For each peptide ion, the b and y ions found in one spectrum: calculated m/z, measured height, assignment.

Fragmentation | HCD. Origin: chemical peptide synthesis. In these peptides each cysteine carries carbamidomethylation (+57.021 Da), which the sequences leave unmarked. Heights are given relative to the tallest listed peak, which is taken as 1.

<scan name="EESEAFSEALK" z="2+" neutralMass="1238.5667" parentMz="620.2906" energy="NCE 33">
<mass_to_charge>147.11 259.09 260.20 331.23 346.12 347.69 460.28 475.17 547.31 694.38 765.41 894.46 981.49 1110.53</mass_to_charge>
<intensity>0.21 0.27 0.21 0.32 0.05 0.03 0.17 0.01 0.78 0.91 1.00 0.21 0.62 0.02</intensity>
<assignment>"y1" "b2" "y2" "y3" "b3" "y6(2+)" "y4" "b4" "y5" "y6" "y7" "y8" "y9" "y10"</assignment>
</scan>

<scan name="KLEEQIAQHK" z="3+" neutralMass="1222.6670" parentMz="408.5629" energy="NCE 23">
<mass_to_charge>147.11 242.14 242.19 284.17 298.68 314.67 362.71 371.23 406.73 412.23 427.23 483.27 491.75 500.27 539.29 548.29 596.35 628.33 724.41 741.41 853.45 940.51</mass_to_charge>
<intensity>0.06 0.15 0.04 0.17 0.11 0.11 0.04 0.05 0.01 0.15 0.04 1.00 0.15 0.17 0.03 0.37 0.22 0.34 0.04 0.06 0.02 0.01</intensity>
<assignment>"y1" "y4(2+)" "b2" "y2" "y5(2+)" "b5(2+)" "y6(2+)" "b3" "b7(2+)" "y3" "y7(2+)" "y4" "y8(2+)" "b4" "b9(2+)" "y9(2+)" "y5" "b5" "y6" "b6" "y7" "b8"</assignment>
</scan>

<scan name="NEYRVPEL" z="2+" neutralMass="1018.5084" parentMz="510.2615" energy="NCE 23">
<mass_to_charge>132.10 244.09 261.14 331.67 358.20 380.19 407.16 444.71 453.24 457.27 563.26 613.37 662.33 776.43 888.42 905.47</mass_to_charge>
<intensity>0.29 0.42 0.02 0.05 0.53 0.05 0.04 0.26 0.04 0.08 0.09 0.17 0.54 1.00 0.36 0.08</intensity>
<assignment>"y1" "b2" "y2" "b5(2+)" "y3" "b6(2+)" "b3" "b7(2+)" "y7(2+)" "y4" "b4" "y5" "b5" "y6" "b7" "y7"</assignment>
</scan>